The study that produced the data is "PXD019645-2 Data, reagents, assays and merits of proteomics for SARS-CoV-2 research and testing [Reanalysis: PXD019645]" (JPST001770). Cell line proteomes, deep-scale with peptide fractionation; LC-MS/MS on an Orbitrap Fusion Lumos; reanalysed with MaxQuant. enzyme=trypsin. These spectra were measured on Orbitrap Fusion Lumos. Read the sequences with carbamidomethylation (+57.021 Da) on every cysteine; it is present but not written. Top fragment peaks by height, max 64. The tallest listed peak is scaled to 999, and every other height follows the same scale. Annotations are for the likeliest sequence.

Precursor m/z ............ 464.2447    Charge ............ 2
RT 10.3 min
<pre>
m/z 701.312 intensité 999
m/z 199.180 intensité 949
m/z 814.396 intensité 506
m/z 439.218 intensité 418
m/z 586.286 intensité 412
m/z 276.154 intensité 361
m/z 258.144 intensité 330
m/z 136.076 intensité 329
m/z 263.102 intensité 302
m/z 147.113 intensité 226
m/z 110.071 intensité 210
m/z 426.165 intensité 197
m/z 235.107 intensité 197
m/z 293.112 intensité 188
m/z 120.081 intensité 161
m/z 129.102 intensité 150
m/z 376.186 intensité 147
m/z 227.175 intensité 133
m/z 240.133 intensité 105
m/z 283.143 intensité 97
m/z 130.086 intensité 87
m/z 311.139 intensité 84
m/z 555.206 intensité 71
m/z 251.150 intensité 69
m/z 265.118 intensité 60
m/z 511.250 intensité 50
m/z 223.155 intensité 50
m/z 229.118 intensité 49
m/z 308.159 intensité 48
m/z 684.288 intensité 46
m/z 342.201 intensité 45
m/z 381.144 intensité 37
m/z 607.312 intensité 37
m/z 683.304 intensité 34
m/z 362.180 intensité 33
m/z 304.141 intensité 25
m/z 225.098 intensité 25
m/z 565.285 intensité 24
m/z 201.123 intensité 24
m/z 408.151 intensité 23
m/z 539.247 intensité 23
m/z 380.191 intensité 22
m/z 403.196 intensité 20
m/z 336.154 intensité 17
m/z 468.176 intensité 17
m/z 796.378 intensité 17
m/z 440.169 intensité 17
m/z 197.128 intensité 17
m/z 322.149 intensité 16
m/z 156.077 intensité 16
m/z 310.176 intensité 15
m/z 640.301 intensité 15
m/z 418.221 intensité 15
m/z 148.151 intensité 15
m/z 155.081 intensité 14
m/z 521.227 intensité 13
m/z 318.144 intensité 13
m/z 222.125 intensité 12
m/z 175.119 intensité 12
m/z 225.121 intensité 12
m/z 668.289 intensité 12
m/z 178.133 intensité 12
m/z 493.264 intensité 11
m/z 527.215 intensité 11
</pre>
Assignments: y1 +K (147.113) | y2 +E (276.154) | y3 +Y (439.218) | y4 +F (586.286) | y5 +D (701.312) | y6 +I (814.396) | b2 +LI (227.175) | b3 +D (342.201) | y1-H2O (129.102) | y1-NH3 (130.086) | y2-H2O (258.144) | y5-H2O (683.304) | y5-NH3 (684.288) | y6-H2O (796.378) | a2 (199.180) | ID-CO internal (201.123) | ID internal (229.118) | DF-CO internal (235.107) | DF internal (263.102) | YE-CO internal (265.118) | FY-CO internal (283.143) | YE internal (293.112) | FY internal (311.139) | IDF internal (376.186) | DFY internal (426.165) | IDFY internal (539.247) | DFYE internal (555.206) | imm F (120.081) | imm Y (136.076)
Best match: LIDFYEK
Confidence: 55%
Next best: LLDFYEK - 20%; ILDFYEK - 20%
I/L variants: identical fragment masses.
Observed mass: 926.475 Da